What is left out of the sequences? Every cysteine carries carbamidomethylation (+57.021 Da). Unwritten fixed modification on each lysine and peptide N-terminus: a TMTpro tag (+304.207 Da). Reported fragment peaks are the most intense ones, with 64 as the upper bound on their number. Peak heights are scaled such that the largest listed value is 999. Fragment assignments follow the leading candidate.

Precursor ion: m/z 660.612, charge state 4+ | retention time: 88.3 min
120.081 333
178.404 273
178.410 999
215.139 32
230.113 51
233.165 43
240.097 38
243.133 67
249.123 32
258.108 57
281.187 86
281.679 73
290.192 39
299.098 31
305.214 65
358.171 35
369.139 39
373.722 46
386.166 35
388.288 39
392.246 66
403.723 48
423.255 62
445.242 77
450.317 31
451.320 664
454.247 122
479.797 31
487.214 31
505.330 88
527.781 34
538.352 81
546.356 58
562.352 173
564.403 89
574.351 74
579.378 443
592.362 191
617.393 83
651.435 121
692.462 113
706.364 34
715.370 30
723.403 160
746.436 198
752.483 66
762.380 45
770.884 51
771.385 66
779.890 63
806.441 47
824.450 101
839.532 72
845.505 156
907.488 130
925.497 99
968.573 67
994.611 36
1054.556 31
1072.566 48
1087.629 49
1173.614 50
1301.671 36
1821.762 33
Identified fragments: 451.32 [y1], 579.38 [y2], 290.19 [y2^2], 692.46 [y3], 839.53 [y4], 968.57 [y5], 392.25 [b1], 505.33 [b2], 592.36 [b3], 723.40 [b4], 824.45 [b5], 925.50 [b6], 1072.57 [b7], 1173.61 [b8], 1301.67 [b9], 562.35 [y2-NH3], 281.68 [y2-NH3^2], 574.35 [b3-H2O], 806.44 [b5-H2O], 907.49 [b6-H2O], 1054.56 [b7-H2O], 215.14 [internal EI-CO], 230.11 [internal TQ], 240.10 [internal QE-H2O], 243.13 [internal EI], 249.12 [internal TF], 258.11 [internal QE], 358.17 [internal TQQ], 386.17 [internal QQE], 487.21 [internal TQQE], 120.08 [Imm-F], 305.21 [tag ion]
Match: SISMTTFTQQEIEFLQK
Estimated confidence: 0.99
Formula: C106[13C]14H193N23[15N]4O36S
Protein match: Arf-GAP domain and FG repeat-containing protein 1 (AGFG1, P52594)
Residues: 67-83
Precursor neutral mass: 2638.419 Da
Order not fixed by the main ion series: Q10-I12

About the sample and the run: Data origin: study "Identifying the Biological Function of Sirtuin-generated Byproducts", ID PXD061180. The sample material stems from Homo sapiens. Conditions of this sample: strain: HCT116; material: cell lysate; extract: soluble fraction after 48-58 °C heat gradient; multiplexed treatments: water control, O-acetyl-ADP-ribose, ADP-ribose, nicotinamide, NAD, AMP (1 mM each). Proteins were subjected to digestion with trypsin. Note that the data were acquired on Orbitrap Fusion Lumos with HCD fragmentation.